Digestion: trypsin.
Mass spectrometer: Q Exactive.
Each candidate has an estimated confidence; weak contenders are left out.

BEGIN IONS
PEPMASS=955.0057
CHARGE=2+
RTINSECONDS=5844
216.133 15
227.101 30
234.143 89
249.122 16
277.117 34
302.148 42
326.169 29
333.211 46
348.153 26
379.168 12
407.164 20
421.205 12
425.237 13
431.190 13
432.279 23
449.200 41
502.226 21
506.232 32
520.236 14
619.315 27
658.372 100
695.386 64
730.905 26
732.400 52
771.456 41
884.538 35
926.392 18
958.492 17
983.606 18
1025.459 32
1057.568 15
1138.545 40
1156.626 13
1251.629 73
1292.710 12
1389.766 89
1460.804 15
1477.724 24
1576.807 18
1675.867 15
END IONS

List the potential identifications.
1. ATFEAPGDHVILPEVVSK	99%

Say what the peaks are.
234.143 [y2], 333.211 [y3], 432.279 [y4], 658.372 [y6], 771.456 [y7], 884.538 [y8], 983.606 [y9], 1292.710 [y12], 1389.766 [y13], 695.386 [y13++], 1460.804 [y14], 730.905 [y14++], 449.200 [b4], 520.236 [b5], 926.392 [b9], 1025.459 [b10], 1138.545 [b11], 1251.629 [b12], 1477.724 [b14], 1675.867 [b16], 216.133 [y2-H2O], 302.148 [b3-H2O], 431.190 [b4-H2O], 502.226 [b5-H2O], 421.205 [a4], 227.101 [int PE], 249.122 [int TF], 277.117 [int FE], 326.169 [int PEV], 348.153 [int FEA], 407.164 [int PGDH], 425.237 [int PEVV], 506.232 [int PGDHV], 619.315 [int PGDHVI]

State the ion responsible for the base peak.
m/z 658.372 corresponds to y6, i.e. the last 6 residues (PEVVSK), charge 1+.

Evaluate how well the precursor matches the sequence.
The computed m/z is 955.0069; the error is therefore -1.3 ppm.

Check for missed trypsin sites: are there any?
None were missed.

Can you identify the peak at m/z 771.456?
The ion observed at m/z 771.456 is y7. It represents the last 7 residues (LPEVVSK), charge 1+.